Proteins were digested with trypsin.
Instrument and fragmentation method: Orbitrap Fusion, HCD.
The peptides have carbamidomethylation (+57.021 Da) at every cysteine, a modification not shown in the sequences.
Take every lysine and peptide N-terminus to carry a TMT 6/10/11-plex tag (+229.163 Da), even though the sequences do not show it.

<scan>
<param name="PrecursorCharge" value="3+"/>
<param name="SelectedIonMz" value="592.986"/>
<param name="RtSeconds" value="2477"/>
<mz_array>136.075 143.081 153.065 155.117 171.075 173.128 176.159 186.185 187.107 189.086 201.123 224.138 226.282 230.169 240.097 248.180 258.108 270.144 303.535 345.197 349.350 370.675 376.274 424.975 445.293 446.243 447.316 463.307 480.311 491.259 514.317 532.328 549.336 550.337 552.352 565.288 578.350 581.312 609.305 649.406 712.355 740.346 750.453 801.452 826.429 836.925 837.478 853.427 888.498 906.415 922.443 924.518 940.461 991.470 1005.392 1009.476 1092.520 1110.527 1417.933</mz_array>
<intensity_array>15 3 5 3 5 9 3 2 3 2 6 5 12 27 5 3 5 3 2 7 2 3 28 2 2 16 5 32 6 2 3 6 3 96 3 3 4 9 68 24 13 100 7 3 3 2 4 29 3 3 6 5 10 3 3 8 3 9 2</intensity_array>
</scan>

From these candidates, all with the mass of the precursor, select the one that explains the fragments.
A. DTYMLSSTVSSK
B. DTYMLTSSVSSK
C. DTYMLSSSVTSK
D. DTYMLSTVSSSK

Choice A, DTYMLSSTVSSK.

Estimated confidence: 99%
Ion assignments: 136.075 [Y immonium], 171.075 [int ST-H2O], 173.128 [int LS-CO], 187.107 [int VS], 189.086 [int ST], 201.123 [int LS], 230.169 [tag ion], 345.197 [b1], 376.274 [y1], 445.293 [y2-H2O], 446.243 [b2], 463.307 [y2], 532.328 [y3-H2O], 550.337 [y3], 581.312 [a3], 609.305 [b3], 649.406 [y4], 712.355 [a4], 740.346 [b4], 750.453 [y5], 837.478 [y6], 853.427 [b5], 922.443 [b6-H2O], 924.518 [y7], 940.461 [b6], 1009.476 [b7-H2O], 1110.527 [b8-H2O]